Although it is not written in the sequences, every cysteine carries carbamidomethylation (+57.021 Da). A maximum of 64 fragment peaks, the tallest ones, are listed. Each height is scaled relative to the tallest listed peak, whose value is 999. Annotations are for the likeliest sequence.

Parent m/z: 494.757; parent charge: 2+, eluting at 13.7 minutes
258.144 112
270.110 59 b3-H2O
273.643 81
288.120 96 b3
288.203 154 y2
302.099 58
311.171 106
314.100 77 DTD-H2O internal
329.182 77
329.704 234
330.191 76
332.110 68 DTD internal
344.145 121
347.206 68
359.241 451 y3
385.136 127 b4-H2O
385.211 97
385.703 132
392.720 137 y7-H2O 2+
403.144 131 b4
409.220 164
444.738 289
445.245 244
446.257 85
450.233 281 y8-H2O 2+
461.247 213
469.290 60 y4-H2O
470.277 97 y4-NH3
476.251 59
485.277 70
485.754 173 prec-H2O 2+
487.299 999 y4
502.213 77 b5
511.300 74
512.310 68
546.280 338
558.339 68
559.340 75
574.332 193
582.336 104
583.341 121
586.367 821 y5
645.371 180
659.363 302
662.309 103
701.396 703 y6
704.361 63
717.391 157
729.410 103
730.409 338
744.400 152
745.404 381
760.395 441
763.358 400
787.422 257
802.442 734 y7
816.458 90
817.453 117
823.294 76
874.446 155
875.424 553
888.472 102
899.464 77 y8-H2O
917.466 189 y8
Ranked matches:
1. ADTDVQALR - 99%
PTMs: none | Chemical formula: C40H69N13O16 | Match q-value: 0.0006 | From protein: Dihydroorotase (pyrC, Q1D6L8) | Location: 287-295 | Organism: Myxococcus xanthus | Observed mass: 987.499 Da
Apparently also in the isolation window: TGVFAGVHAK, 2+, precursor 493.77. Ions: 258.144 -> b3; 476.251 -> b5; 511.300 -> y5; 582.336 -> y6

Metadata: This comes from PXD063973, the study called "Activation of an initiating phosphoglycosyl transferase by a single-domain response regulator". Sample species: Myxococcus xanthus DK 1622. Conditions of this sample: strain: DK1622 background; material: cells. The proteins underwent trypsin digestion. How were the spectra acquired? On Orbitrap Exploris 480, using HCD.